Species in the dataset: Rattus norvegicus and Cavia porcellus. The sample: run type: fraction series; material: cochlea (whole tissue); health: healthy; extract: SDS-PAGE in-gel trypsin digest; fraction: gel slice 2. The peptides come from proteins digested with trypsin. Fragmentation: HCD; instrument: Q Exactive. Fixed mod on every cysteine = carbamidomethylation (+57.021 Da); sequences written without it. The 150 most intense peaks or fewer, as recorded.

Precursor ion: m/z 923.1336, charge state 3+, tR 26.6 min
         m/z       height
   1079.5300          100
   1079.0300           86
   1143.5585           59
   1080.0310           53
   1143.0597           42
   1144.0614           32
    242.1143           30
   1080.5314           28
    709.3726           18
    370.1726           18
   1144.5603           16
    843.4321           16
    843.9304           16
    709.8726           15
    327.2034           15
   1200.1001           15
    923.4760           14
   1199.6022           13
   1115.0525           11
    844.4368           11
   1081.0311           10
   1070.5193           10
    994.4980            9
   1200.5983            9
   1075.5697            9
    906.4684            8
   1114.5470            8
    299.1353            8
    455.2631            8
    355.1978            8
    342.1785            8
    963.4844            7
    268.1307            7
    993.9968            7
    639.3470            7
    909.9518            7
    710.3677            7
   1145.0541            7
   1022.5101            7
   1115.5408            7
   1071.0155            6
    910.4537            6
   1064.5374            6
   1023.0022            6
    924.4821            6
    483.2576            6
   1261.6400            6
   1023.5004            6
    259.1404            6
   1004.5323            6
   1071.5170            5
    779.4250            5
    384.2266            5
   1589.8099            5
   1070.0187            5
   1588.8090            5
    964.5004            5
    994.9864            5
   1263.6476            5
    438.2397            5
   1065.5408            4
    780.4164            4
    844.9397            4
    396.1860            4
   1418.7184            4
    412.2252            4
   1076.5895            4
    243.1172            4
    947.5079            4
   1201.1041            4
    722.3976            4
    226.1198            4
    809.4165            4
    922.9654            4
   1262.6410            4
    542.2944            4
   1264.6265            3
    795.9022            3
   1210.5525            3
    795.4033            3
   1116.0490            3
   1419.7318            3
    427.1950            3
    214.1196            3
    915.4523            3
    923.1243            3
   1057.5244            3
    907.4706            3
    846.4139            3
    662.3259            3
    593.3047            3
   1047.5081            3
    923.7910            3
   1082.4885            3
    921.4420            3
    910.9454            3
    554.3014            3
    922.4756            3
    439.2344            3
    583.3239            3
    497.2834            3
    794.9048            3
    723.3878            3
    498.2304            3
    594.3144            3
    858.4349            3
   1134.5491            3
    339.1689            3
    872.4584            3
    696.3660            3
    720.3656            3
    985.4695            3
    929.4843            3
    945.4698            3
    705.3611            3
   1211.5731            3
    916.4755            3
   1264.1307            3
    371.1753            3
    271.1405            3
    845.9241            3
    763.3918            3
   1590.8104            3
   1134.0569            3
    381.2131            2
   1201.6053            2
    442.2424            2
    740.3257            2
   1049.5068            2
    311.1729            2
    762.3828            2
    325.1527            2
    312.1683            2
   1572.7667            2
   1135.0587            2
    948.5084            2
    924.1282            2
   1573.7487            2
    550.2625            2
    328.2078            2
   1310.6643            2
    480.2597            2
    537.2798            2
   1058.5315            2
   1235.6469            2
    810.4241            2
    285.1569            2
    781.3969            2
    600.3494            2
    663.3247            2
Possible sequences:
1. GAP[Oxidation]GAIGAP[Oxidation]GPAGATGDRGEAGPAGPAGPAGPR: favoured, 70%
Measured neutral mass: 2766.379 Da
Fragment annotation: y5 at 497.2834, y6 at 554.3014, y8 at 722.3976, y9 at 779.4250, y11 at 947.5079, y12 at 1004.5323, y13 at 1075.5697, y15 at 1261.6400, y16^2 at 709.3726, y18^2 at 795.4033, y19^2 at 845.9241, y21^2 at 909.9518, y22^2 at 945.4698, y23^2 at 993.9968, y24^2 at 1022.5101, y25^2 at 1079.0300, y26^2 at 1114.5470, y27^2 at 1143.0597, y28^2 at 1199.6022, y30^2 at 1263.6476, b3 at 242.1143, b4 at 299.1353, b5 at 370.1726, b6 at 483.2576, b10 at 781.3969, b24^2 at 994.9864, y3-NH3 at 312.1683, y5-NH3 at 480.2597, y6-NH3 at 537.2798, y8-NH3 at 705.3611, y9-NH3 at 762.3828, y18-NH3 at 1572.7667, y23-NH3^2 at 985.4695, y25-H2O^2 at 1070.0187, y25-NH3^2 at 1070.5193, y27-H2O^2 at 1134.0569, b8-H2O at 593.3047, b30-NH3^2 at 1211.5731, a3 at 214.1196, a4 at 271.1405, a5 at 342.1785, a6 at 455.2631, parent^3 at 923.1243, int GPA at 226.1198, int P[Oxidation]GP at 268.1307, int AP[Oxidation]GP at 339.1689, int P[Oxidation]GAI at 355.1978, b3 iso1 at 243.1172, b5 iso1 at 371.1753, y16^2 iso1 at 709.8726, y16^2 iso2 at 710.3677, y18^2 iso1 at 795.9022, y21^2 iso1 at 910.4537, y11 iso1 at 948.5084, y23^2 iso1 at 994.4980, y25-NH3^2 iso1 at 1071.0155, y25-NH3^2 iso2 at 1071.5170, y25^2 iso1 at 1079.5300, y25^2 iso2 at 1080.0310, y25^2 iso3 at 1080.5314, y26^2 iso1 at 1115.0525, y27-H2O^2 iso1 at 1134.5491, y27-H2O^2 iso2 at 1135.0587, y27^2 iso1 at 1143.5585, y27^2 iso2 at 1144.0614, y27^2 iso3 at 1144.5603, y28^2 iso1 at 1200.1001, y28^2 iso2 at 1200.5983, y28^2 iso3 at 1201.1041, y15 iso1 at 1262.6410